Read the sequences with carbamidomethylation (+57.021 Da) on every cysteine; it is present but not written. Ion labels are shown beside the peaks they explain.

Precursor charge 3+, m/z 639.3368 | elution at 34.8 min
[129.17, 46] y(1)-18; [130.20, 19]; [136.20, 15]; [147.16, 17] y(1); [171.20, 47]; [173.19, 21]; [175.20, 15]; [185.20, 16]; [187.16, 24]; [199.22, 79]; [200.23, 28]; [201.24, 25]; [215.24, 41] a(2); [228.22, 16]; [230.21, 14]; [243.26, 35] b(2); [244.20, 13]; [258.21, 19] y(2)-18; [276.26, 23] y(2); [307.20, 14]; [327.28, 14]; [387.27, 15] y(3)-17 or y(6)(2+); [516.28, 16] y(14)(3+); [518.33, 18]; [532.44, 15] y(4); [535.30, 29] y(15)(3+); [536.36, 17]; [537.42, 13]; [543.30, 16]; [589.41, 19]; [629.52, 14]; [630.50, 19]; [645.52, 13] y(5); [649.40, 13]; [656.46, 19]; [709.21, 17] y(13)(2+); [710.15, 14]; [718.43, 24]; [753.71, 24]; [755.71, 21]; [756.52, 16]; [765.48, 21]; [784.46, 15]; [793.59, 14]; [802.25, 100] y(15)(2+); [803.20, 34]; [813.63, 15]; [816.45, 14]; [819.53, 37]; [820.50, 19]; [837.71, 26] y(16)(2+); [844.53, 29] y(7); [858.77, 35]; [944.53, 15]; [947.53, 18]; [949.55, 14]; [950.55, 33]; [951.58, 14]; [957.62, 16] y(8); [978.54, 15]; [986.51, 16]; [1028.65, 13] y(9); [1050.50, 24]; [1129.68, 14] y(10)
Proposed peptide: IEAGEGTETAIAQIKQEK (confidence 0.99)
Formula: C81H138N22O31
Mass error: -0.7 ppm
Protein: C2H2-type domain-containing protein (A0A913WR27)

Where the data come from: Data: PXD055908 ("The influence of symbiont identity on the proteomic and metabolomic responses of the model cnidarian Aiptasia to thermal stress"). The sample was prepared from Exaiptasia diaphana. Conditions of this sample: material: host tissue fraction (symbionts removed). Enzyme used for proteolysis: trypsin. These are HCD spectra acquired on Orbitrap Fusion Lumos. Expect fragment mass errors of up to 0.5 m/z.